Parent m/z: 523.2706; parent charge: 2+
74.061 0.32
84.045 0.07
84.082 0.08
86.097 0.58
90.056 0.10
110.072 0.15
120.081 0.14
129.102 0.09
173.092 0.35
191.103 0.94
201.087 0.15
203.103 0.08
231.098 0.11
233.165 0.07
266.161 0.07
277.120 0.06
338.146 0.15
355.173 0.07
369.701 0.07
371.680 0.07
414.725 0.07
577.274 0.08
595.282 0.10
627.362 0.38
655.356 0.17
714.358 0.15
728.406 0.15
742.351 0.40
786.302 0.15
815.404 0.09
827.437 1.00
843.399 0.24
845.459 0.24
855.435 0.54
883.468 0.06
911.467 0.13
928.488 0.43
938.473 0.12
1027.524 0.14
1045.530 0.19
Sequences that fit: {"AEHKEFITA": "almost certain"}
Formula: C47H72N12O15
Theoretical neutral mass: 1044.5240 Da
Error: +2.5 ppm
Explained intensity: 71%
Backbone bonds with an ion: 6 of 8
Taxon: Homo sapiens
Precursor neutral mass: 1044.527 Da
Residues whose order the peaks leave open: A1-E2, K4-E5
Explained peaks:
74.061 0.32 [imm T]
84.045 0.07 [imm E-H2O]
84.082 0.08 [imm K-NH3]
86.097 0.58 [imm L/I]
90.056 0.10 [y1]
110.072 0.15 [imm H]
120.081 0.14 [imm F]
129.102 0.09 [?]
173.092 0.35 [a2]
191.103 0.94 [y2]
201.087 0.15 [b2]
203.103 0.08 [?]
231.098 0.11 [?]
233.165 0.07 [?]
266.161 0.07 [internal HK]
277.120 0.06 [internal EF]
338.146 0.15 [b3]
355.173 0.07 [?]
369.701 0.07 [?]
371.680 0.07 [b6^2]
414.725 0.07 [?]
577.274 0.08 [b5-H2O]
595.282 0.10 [b5]
627.362 0.38 [?]
655.356 0.17 [?]
714.358 0.15 [a6]
728.406 0.15 [?]
742.351 0.40 [b6]
786.302 0.15 [?]
815.404 0.09 [?]
827.437 1.00 [y7-H2O]
843.399 0.24 [?]
845.459 0.24 [y7]
855.435 0.54 [b7]
883.468 0.06 [?]
911.467 0.13 [?]
928.488 0.43 [?]
938.473 0.12 [b8-H2O]
1027.524 0.14 [?]
1045.530 0.19 [prec]

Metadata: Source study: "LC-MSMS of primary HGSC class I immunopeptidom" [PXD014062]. Origin (species): Homo sapiens. Sample details: material: ovarian tumor tissue; clinical group: high-grade serous ovarian carcinoma; extract: MHC class I immunoprecipitated peptides (W6/32). Digestion protocol: none (no protease). Spectra from Q Exactive HF.